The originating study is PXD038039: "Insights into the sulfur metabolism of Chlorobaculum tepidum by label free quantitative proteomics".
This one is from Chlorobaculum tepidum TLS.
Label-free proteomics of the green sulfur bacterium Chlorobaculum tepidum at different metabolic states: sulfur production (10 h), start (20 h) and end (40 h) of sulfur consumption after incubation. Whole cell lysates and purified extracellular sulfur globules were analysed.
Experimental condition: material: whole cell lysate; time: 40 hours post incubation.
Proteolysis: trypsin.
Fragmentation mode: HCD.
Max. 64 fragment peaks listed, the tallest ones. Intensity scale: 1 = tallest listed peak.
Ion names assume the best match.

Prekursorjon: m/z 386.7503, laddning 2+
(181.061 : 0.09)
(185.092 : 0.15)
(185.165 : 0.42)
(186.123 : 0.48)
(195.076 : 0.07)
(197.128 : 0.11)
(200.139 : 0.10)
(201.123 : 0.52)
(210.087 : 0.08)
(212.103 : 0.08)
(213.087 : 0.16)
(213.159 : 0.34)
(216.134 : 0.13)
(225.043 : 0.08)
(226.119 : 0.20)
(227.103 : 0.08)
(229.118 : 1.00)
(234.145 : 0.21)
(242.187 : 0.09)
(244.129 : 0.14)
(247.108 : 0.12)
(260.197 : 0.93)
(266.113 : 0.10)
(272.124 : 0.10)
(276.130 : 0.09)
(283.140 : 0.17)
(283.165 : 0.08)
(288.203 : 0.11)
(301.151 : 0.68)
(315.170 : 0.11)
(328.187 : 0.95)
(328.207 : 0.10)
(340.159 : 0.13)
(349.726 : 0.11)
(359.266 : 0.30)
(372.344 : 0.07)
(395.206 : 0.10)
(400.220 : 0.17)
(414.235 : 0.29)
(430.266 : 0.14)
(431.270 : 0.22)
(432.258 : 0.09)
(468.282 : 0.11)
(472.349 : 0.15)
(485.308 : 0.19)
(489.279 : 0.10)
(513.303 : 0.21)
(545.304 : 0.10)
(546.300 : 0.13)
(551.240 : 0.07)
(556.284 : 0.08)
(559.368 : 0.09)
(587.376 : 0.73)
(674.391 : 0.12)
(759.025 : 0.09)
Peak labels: 186.12 (b2); 242.19 (y2-H2O); 260.20 (y2); 283.14 (b3-H2O); 301.15 (b3); 328.19 (int. DIV); 349.73 (y6-NH3 2+); 359.27 (y3); 414.24 (b4); 472.35 (y4); 485.31 (a5); 513.30 (b5); 587.38 (y5)
Candidates, best first: {"GKDIVIK": 0.90}
Mods: none; Monoisotopic mass: 771.4854 Da; Mass error: +0.8 ppm; Intensity explained: 44%; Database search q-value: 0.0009; Protein: Pyruvate, phosphate dikinase (ppd, Q8KBV0); Residues: 513-519; Protein's organism: Chlorobaculum tepidum